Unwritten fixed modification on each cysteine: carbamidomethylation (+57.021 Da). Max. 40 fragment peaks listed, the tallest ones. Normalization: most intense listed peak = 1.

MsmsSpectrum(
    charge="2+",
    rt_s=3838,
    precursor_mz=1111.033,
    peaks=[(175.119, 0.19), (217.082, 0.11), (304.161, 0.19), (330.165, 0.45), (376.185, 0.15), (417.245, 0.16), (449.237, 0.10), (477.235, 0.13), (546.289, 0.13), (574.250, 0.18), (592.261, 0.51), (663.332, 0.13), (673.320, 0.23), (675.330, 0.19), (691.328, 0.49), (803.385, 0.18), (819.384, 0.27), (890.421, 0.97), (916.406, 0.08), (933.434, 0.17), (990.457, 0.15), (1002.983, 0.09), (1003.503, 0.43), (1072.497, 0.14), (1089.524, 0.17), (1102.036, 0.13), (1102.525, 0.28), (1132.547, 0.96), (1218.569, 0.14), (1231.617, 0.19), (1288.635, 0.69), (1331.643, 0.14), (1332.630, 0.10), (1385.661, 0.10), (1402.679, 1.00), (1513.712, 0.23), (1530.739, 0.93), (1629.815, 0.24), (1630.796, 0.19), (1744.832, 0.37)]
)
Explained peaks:
y1 175.119
b2 217.082
y2 304.161
b3 330.165
internal DLF 376.185
y3 417.245
a4 449.237
b4 477.235
y4 546.289
b5-H2O 574.250
b5 592.261
a6 663.332
b6-H2O 673.320
y5 675.330
b6 691.328
y6 803.385
b7 819.384
y7 890.421
b8-NH3 916.406
b8 933.434
b9 990.457
y8 1003.503
b10-NH3 1072.497
b10 1089.524
prec-H2O++ 1102.036
prec-NH3++ 1102.525
y9 1132.547
b11 1218.569
y10 1231.617
y11 1288.635
b12 1331.643
y12-NH3 1385.661
y12 1402.679
y13-NH3 1513.712
y13 1530.739
y14 1629.815
y15 1744.832
Peptide matches: {"TDLFDVQNGVEISQEEIER": "almost certain, 99%"}
Modifications: none
Theoretical neutral mass: 2220.0546 Da
Share of listed intensity explained: 97%
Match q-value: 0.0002
Protein match: Pre-mRNA-splicing factor sap114 (sap114, O13900)
Observed mass: 2220.051 Da

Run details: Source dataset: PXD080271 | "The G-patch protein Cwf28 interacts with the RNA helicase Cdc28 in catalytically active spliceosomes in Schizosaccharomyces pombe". The origin of the sample is Schizosaccharomyces pombe. Tandem affinity purification of Cwf28-TAP complexes; DTT reduction, iodoacetamide alkylation, overnight trypsin digestion, C18 microtip cleanup; nanoLC C18 60-min gradient on Orbitrap Elite, DDA Top15 HCD; technical duplicates; MaxQuant iBAQ. Conditions of this sample: strain: h- cwf28-TAP::KanMX4; genotype: Cwf28 C-terminally TAP-tagged; material: tandem affinity purification eluate from cells; treatment: bait: Cwf28-TAP; medium: YE + 5S, 32 °C; extract: tandem affinity purification, tryptic digest. Protease for the digest: trypsin. Instrument and fragmentation method: LTQ Orbitrap Elite, HCD.